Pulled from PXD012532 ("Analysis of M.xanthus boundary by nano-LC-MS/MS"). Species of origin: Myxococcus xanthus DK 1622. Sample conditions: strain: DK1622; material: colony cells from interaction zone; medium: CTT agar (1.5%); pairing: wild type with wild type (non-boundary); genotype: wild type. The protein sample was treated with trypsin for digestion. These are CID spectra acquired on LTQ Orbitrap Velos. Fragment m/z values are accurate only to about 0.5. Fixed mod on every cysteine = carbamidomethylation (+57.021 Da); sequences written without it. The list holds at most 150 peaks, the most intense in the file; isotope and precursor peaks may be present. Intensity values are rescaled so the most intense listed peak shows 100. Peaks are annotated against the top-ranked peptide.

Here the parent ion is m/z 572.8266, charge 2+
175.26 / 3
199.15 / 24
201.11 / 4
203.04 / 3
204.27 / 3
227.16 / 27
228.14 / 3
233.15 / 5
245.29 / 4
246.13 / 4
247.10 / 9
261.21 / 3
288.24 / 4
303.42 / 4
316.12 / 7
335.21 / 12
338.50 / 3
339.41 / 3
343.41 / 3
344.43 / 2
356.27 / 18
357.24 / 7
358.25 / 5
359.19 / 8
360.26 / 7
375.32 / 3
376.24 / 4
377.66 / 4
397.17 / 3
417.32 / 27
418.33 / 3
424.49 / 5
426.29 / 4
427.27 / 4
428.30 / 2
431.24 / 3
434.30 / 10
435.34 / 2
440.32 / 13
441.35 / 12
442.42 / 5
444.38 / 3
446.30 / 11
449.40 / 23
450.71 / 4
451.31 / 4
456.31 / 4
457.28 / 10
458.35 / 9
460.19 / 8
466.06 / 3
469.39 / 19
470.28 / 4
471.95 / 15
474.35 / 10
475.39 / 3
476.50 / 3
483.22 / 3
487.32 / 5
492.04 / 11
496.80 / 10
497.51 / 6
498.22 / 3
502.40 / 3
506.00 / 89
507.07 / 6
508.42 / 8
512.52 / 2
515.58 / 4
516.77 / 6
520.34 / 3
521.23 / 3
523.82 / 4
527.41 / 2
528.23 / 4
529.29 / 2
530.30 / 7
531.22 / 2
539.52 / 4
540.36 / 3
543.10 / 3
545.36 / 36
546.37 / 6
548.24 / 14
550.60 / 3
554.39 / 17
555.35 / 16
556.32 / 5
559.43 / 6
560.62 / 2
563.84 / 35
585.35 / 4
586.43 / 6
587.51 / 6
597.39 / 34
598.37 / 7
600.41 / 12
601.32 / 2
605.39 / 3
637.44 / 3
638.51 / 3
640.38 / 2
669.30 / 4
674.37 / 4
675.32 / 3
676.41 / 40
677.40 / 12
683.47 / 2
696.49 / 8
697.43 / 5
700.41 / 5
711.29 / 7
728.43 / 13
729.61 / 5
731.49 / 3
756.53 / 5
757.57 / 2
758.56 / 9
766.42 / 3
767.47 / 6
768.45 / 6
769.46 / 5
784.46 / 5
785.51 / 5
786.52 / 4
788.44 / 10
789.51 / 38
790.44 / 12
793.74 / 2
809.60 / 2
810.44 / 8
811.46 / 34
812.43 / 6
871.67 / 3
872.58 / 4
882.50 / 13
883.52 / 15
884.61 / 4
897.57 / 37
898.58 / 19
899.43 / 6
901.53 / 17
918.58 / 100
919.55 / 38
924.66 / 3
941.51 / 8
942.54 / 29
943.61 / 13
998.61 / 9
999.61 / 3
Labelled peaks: 417.32 -> y5; 545.36 -> y6 +Q; 676.41 -> y7 +M; 789.51 -> y8 +L; 918.58 -> y9 +E; 227.16 -> b2 +LI; 356.27 -> b3 +E; 469.39 -> b4 +L; 600.41 -> b5 +M; 728.43 -> b6 +Q; 785.51 -> b7 +G; 998.61 -> b10 +GGV; 901.53 -> y9-NH3; 451.31 -> b4-H2O; 767.47 -> b7-H2O; 882.50 -> b9-NH3; 199.15 -> a2; 563.84 -> p-H2O++; 418.33 -> y5 isotope; 470.28 -> b4 isotope; 546.37 -> y6 isotope; 601.32 -> b5 isotope; 677.40 -> y7 isotope; 729.61 -> b6 isotope; 790.44 -> y8 isotope; 919.55 -> y9 isotope; 999.61 -> b10 isotope
Peptide call: LIELMQGGGVK
ID confidence: firm
Also possible: n/a
Modifications: none
Share of listed intensity explained: 37%
Cleavages seen: 7 of 10
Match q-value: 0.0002
Taxon: Myxococcus xanthus